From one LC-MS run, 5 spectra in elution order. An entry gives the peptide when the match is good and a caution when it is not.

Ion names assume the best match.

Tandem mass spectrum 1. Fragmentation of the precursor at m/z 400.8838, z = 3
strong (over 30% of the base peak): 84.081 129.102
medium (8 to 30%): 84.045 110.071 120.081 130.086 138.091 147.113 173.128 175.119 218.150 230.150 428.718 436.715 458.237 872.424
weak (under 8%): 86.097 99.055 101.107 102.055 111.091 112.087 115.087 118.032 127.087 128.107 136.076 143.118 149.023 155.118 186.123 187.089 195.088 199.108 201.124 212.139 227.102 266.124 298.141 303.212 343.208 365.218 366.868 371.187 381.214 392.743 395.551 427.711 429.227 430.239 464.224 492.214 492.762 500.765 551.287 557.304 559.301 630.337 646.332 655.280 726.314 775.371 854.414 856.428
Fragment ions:
  147.113 y1+
  218.150 y2+
  365.218 y3+
  646.332 y6+
  775.371 y7+
  872.424 y8+
  436.715 y8++
  500.765 y9++
  551.287 y10++
  201.124 b2+
  129.102 y1-H2O+
  130.086 y1-NH3+
  854.414 y8-H2O+
  427.711 y8-H2O++
  173.128 a2+
  298.141 internal-PEA
  655.280 internal-PEAGH(ox)F
  84.045 Imm-E-H2O
  84.081 Imm-K-NH3
  101.107 Imm-K
  102.055 Imm-E
  110.071 Imm-H
  120.081 Imm-F
Peptide: VTKPEAGH(ox)FAK (0.40); alternatively VTKP(ox)EAGHFAK (0.20)
These differ only in where the modification sits.

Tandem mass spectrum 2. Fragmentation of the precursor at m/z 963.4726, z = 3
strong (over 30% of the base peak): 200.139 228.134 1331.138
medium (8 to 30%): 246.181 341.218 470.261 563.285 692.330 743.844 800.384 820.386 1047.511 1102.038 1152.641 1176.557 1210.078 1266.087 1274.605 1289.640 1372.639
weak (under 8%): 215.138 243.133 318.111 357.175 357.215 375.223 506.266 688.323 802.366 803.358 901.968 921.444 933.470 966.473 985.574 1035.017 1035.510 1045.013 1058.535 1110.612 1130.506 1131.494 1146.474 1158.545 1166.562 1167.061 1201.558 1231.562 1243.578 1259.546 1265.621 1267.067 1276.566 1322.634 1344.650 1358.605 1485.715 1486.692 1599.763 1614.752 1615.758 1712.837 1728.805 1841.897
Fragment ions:
  246.181 y2+
  375.223 y3+
  506.266 y4+
  563.285 y5+
  692.330 y6+
  820.386 y7+
  933.470 y8+
  1047.511 y9+
  1176.557 y10+
  1289.640 y11+
  1045.013 y18++
  1102.038 y19++
  1166.562 y20++
  1210.078 y21++
  1274.605 y22++
  1331.138 y23++
  228.134 b2+
  341.218 b3+
  470.261 b4+
  800.384 b7+
  1243.578 b11+
  1358.605 b12+
  1486.692 b13+
  743.844 b13++
  1599.763 b14+
  1712.837 b15+
  1841.897 b16+
  921.444 b16++
  1035.017 b18++
  357.215 y3-H2O+
  802.366 y7-H2O+
  803.358 y7-NH3+
  1158.545 y10-H2O+
  1201.558 y21-NH3++
  1266.087 y22-NH3++
  1322.634 y23-NH3++
  200.139 a2+
  215.138 internal-IE-CO
  243.133 internal-IE
  318.111 internal-EGM
  357.175 internal-DQL
  1035.510 b18++ 13C
  1167.061 y20++ 13C
Peptide: (cam)-AVIESENSAERDQLLENLQEGMEVK (0.65)

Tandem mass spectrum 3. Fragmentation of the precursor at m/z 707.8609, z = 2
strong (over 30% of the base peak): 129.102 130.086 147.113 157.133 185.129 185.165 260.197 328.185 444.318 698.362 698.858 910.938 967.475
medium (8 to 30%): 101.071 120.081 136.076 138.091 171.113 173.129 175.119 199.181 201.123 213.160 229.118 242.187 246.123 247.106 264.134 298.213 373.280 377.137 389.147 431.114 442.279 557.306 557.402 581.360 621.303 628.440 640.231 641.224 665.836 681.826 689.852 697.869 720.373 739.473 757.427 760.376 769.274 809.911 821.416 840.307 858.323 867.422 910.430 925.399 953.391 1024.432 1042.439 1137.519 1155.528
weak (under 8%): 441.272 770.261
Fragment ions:
  147.113 y1+
  260.197 y2+
  373.280 y3+
  444.318 y4+
  557.402 y5+
  628.440 y6+
  431.114 b3+
  858.323 b7+
  1042.439 b9+
  1155.528 b10+
  129.102 y1-H2O+
  130.086 y1-NH3+
  242.187 y2-H2O+
  739.473 y7-H2O+
  640.231 b5-H2O+
  769.274 b6-H2O+
  770.261 b6-NH3+
  840.307 b7-H2O+
  953.391 b8-H2O+
  1024.432 b9-H2O+
  1137.519 b10-H2O+
  101.071 a1+
  264.134 a2+
  698.858 parent-H2O++
  157.133 internal-AI-CO
  185.129 internal-AI
  298.213 internal-IAL
  136.076 Imm-Y
Peptide: QYDINEAIALLK, carrying an aluminium ion in place of three protons (+23.958 Da) at an undetermined site (0.90)

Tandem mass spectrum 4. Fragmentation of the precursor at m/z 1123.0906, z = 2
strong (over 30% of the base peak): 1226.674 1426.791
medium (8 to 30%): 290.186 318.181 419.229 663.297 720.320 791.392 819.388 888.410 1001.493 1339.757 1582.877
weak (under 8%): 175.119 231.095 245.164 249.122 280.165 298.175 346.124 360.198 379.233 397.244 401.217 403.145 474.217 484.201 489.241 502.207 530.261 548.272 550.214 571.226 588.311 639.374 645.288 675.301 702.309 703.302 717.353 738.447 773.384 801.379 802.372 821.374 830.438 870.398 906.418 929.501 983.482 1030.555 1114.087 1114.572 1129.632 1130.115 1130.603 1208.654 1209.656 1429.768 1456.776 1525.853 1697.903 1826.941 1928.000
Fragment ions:
  175.119 y1+
  360.198 y3+
  489.241 y4+
  588.311 y5+
  717.353 y6+
  830.438 y7+
  929.501 y8+
  1030.555 y9+
  1226.674 y11+
  1339.757 y12+
  1426.791 y13+
  1525.853 y14+
  1582.877 y15+
  1697.903 y16+
  1826.941 y17+
  1928.000 y18+
  318.181 b2+
  419.229 b3+
  548.272 b4+
  663.297 b5+
  720.320 b6+
  819.388 b7+
  906.418 b8+
  1208.654 y11-H2O+
  1209.656 y11-NH3+
  401.217 b3-H2O+
  530.261 b4-H2O+
  645.288 b5-H2O+
  702.309 b6-H2O+
  801.379 b7-H2O+
  888.410 b8-H2O+
  1001.493 b9-H2O+
  290.186 a2+
  791.392 a7+
  1114.087 parent-H2O++
  1114.572 parent-NH3++
  249.122 internal-FT
  280.165 internal-SIP-H2O
  298.175 internal-SIP
  346.124 internal-TED
  397.244 internal-VSIP
  403.145 internal-TEDG
  639.374 internal-PVTVIE
Peptide: (cam)-IFTEDGVSIPVTVIEVEANR (0.50)

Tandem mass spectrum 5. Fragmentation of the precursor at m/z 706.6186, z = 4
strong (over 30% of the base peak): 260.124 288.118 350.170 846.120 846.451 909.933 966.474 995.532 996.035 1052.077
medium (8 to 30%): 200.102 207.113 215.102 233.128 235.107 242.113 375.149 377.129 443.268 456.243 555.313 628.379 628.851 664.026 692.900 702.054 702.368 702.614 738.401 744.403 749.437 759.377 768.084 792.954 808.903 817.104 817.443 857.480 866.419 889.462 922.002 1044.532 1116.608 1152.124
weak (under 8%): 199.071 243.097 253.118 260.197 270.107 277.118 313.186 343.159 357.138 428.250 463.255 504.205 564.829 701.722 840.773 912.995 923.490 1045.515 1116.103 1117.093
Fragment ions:
  628.379 y6+
  443.268 y8++
  628.851 y11++
  692.900 y12++
  749.437 y13++
  792.954 y14++
  857.480 y15++
  922.002 y16++
  995.532 y17++
  664.026 y17+++
  1052.077 y18++
  701.722 y18+++
  1116.103 y19++
  744.403 y19+++
  768.084 y20+++
  817.104 y21+++
  846.120 y22+++
  288.118 b2+
  375.149 b3+
  912.995 y16-H2O++
  270.107 b2-H2O+
  357.138 b3-H2O+
  504.205 b4-H2O+
  260.124 a2+
  702.368 parent-NH3++++
  200.102 internal-AQ
  207.113 internal-SF-CO
  235.107 internal-SF
  242.113 internal-PGS
  277.118 internal-FE
  313.186 internal-AQL
  702.054 y18+++ 13C
  702.614 parent-NH3++++ 13C
  817.443 y21+++ 13C
  846.451 y22+++ 13C
  996.035 y17++ 13C
  1116.608 y19++ 13C
Peptide: TE(cam)SFAQLFEESLKEIETRPGSIVR (0.50); alternatively (cam)-TESFAQLFEESLKEIETRPGSIVR (0.15)
These differ only in where the modification sits.

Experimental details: Protease used: trypsin. Fragmentation method: HCD.